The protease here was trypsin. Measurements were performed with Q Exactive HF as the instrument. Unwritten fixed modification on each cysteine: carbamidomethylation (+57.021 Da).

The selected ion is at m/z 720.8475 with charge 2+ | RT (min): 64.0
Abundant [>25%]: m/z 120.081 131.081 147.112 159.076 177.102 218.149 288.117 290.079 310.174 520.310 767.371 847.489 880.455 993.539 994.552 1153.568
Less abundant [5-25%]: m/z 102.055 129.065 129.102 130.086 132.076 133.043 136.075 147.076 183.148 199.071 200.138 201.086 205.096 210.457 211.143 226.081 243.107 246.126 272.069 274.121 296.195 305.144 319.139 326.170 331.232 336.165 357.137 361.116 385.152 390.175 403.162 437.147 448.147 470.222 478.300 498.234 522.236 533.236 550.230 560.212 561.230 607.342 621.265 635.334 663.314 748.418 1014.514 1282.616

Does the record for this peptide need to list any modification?
No modification to report.

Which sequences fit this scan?
SAECILCEFIAK (firm, 99%)

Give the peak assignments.
imm. E 102.055 | imm. F 120.081 | y1-H2O 129.102 | y1-NH3 130.086 | a2 131.081 | imm. C(cam) 133.043 | y1 147.112 | b2 159.076 | y2-H2O 200.138 | internal AE 201.086 | y2 218.149 | internal CI-CO 246.126 | internal EC-H2O 272.069 | internal CI 274.121 | b3 288.117 | internal EC 290.079 | y3 331.232 | internal AEC 361.116 | internal ECI-H2O 385.152 | internal ECI 403.162 | internal CEF 437.147 | b4 448.147 | y4 478.300 | a5 533.236 | internal LCEF 550.230 | b5 561.230 | y5 607.342 | y6 767.371 | y7 880.455 | y8 993.539 | y9 1153.568 | y10 1282.616